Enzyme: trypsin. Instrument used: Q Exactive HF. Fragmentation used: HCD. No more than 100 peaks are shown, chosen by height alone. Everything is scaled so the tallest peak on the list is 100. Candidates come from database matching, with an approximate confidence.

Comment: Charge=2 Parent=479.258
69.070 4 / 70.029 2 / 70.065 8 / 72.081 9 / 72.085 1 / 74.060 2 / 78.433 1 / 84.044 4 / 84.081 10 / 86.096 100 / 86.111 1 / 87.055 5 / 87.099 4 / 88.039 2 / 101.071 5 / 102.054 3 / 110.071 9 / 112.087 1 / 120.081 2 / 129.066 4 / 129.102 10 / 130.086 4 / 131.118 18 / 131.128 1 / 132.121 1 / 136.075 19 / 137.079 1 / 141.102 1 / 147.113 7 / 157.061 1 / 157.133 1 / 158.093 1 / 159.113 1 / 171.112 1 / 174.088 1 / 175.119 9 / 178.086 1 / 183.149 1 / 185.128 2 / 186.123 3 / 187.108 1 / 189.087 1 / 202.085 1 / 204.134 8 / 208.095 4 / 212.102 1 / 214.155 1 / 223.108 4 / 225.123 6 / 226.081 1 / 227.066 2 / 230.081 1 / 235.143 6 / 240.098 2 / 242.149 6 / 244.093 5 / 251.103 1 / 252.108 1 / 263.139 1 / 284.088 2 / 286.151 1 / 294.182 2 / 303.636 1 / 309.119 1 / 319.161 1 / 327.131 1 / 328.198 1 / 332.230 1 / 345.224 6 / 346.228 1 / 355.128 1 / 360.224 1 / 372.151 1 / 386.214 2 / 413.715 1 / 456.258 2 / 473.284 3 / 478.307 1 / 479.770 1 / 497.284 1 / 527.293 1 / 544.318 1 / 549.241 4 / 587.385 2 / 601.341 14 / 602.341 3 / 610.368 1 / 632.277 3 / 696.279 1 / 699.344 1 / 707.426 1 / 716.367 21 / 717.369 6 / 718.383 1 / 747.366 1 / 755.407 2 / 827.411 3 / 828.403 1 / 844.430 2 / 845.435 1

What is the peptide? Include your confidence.
1. IQN[Deamidated]GAQGIR - near certain

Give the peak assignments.
84.044 -> imm(Q-NH3), 86.096 -> imm(L/I), 87.099 -> imm(L/I) 13C, 101.071 -> imm(Q), 112.087 -> imm(R-NH3), 129.066 -> internal GA, 158.093 -> y1-NH3, 171.112 -> internal GI, 175.119 -> y1, 214.155 -> a2, 225.123 -> b2-NH3, 242.149 -> b2, 244.093 -> internal QN[Deamidated], 328.198 -> y3-NH3, 345.224 -> y3, 346.228 -> y3 13C, 372.151 -> internal QN[Deamidated]GA, 456.258 -> y4-NH3, 473.284 -> y4, 527.293 -> y5-NH3, 544.318 -> y5, 601.341 -> y6, 602.341 -> y6 13C, 699.344 -> y7-NH3, 716.367 -> y7, 717.369 -> y7 13C, 844.430 -> y8, 845.435 -> y8 13C

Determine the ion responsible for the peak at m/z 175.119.
m/z 175.119, ion y1, the last residue (R), charge 1+.

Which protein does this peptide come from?
Heterogeneous nuclear ribonucleoprotein H (HNRNPH1, P31943, Homo sapiens), residues 36 to 44.